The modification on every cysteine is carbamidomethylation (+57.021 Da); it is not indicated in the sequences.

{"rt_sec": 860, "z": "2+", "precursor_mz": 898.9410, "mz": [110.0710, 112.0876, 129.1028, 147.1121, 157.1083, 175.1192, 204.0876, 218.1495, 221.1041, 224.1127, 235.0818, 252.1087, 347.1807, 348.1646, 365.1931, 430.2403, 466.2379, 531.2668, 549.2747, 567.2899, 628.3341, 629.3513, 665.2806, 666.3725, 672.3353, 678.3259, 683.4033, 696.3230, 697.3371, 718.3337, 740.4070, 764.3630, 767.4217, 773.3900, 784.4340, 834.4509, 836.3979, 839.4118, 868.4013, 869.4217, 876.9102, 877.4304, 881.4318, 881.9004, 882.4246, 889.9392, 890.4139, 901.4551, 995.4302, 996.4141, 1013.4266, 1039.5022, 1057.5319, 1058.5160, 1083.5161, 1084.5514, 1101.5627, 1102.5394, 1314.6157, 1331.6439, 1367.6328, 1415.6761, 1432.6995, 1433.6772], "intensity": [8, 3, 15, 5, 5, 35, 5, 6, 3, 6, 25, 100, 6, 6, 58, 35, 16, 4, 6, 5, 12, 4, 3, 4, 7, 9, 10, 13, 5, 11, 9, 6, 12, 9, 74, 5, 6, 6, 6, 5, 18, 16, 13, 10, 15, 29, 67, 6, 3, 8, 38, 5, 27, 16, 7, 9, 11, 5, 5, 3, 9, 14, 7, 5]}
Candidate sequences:
- NHITTEW[Oxidation]DTPRPSAR [0.70]
Measured neutral mass: 1795.867 Da
Labelled peaks: 110.0710 imm(H) | 112.0876 imm(R-NH3) | 157.1083 y1-H2O | 175.1192 y1 | 224.1127 a2 | 235.0818 b2-NH3 | 252.1087 b2 | 347.1807 b3-H2O | 348.1646 b3-NH3 | 365.1931 b3 | 430.2403 y4 | 466.2379 b4 | 549.2747 b5-H2O | 567.2899 b5 | 666.3725 y6-NH3 | 678.3259 b6-H2O | 683.4033 y6 | 696.3230 b6 | 767.4217 y7-NH3 | 773.3900 y13 2+ | 784.4340 y7 | 889.9392 parent-H2O 2+ | 890.4139 parent-NH3 2+ | 995.4302 b8-H2O | 996.4141 b8-NH3 | 1013.4266 b8 | 1083.5161 y9-H2O | 1101.5627 y9 | 1314.6157 y11-NH3 | 1331.6439 y11 | 1367.6328 b11 | 1415.6761 y12-NH3 | 1432.6995 y12

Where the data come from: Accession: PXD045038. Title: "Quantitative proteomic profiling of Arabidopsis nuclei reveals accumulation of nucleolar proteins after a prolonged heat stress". The sample was taken from Arabidopsis thaliana. Conditions of this sample: strain: Col-0; material: seedling nuclei; time: 15-day-old seedlings; medium: MS medium with 1% sucrose; extract: nuclear protein extract. Proteolytic enzyme: trypsin. The instrument was Q Exactive Plus.